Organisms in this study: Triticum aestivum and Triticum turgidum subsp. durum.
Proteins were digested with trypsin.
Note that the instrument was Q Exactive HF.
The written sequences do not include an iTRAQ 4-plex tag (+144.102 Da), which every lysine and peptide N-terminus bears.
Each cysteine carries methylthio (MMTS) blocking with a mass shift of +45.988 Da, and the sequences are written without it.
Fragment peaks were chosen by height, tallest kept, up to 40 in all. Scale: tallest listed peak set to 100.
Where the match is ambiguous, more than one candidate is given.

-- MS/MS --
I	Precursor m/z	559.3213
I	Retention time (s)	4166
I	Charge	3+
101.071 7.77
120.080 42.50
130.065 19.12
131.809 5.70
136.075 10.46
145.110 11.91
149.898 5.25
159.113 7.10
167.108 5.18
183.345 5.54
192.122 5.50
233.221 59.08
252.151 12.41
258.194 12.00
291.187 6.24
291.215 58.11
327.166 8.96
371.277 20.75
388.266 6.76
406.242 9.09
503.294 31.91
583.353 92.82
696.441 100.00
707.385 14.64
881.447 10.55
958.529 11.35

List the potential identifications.
1) LLPDIVSSFGPDK | very strong, 99%

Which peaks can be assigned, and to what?
b5: 696.44
b4: 583.35
y1: 291.22
Imm-F: 120.08
y3: 503.29
b2: 371.28
y5: 707.39
y3 2+: 252.15
b1: 258.19
whole tag: 145.11
y7: 881.45
y2: 406.24

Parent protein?
3-hydroxyisobutyryl-CoA hydrolase (TRITD_7Av1G200090, A0A9R1BRW7, Triticum turgidum), residues 281 to 293 (shared; other genes: 3).